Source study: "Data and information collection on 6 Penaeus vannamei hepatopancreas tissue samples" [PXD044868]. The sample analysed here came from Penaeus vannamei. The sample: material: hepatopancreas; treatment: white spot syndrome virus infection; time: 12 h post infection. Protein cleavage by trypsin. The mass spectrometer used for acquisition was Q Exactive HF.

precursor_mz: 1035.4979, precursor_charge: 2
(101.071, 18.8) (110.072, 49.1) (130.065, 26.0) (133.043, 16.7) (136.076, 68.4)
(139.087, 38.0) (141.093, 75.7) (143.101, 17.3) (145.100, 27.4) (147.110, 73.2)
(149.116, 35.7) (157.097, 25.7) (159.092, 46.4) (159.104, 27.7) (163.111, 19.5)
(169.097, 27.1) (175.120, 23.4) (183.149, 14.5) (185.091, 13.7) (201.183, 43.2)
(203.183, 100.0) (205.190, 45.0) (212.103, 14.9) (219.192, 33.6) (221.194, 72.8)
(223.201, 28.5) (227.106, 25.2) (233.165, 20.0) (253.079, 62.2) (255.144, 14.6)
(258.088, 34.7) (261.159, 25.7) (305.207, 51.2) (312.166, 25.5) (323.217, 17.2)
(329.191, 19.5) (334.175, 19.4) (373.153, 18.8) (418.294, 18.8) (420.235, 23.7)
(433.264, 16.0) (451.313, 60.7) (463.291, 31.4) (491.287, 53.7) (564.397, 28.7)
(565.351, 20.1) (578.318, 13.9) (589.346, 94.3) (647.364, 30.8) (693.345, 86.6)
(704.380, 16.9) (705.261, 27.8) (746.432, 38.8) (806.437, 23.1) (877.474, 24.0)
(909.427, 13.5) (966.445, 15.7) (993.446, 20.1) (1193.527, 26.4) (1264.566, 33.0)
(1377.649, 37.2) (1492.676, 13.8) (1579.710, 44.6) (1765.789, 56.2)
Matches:
  [+304.2054]-WSDIAAEC[+57.0215]EN[+0.9840]FLGPR, probability 99%
Modified residues: an iTRAQ 8-plex tag on the N-terminus, carbamidomethylation on C8 and deamidation on N10
Chemical formula: C84[13C]7H136N23[15N]O29S
Calculated monoisotopic mass: 2068.9831 Da
Precursor mass error: -0.9 ppm
Share of listed intensity explained: 27%
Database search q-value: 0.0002
Precursor neutral mass: 2068.981 Da
Order taken from the database: A6-E7, C8-E9, F11-L12, G13-P14
Identified fragments:
133.043: Imm-C(cam)
159.092: Imm-W
175.120: y(1)+
255.144: y(2)-NH3+
312.166: y(3)-NH3+
329.191: y(3)+
578.318: b(2)+
589.346: y(5)+
693.345: b(3)+
704.380: y(6)+
806.437: b(4)+
877.474: b(5)+
993.446: y(8)+
1193.527: y(10)+
1264.566: y(11)+
1377.649: y(12)+
1492.676: y(13)+
1579.710: y(14)+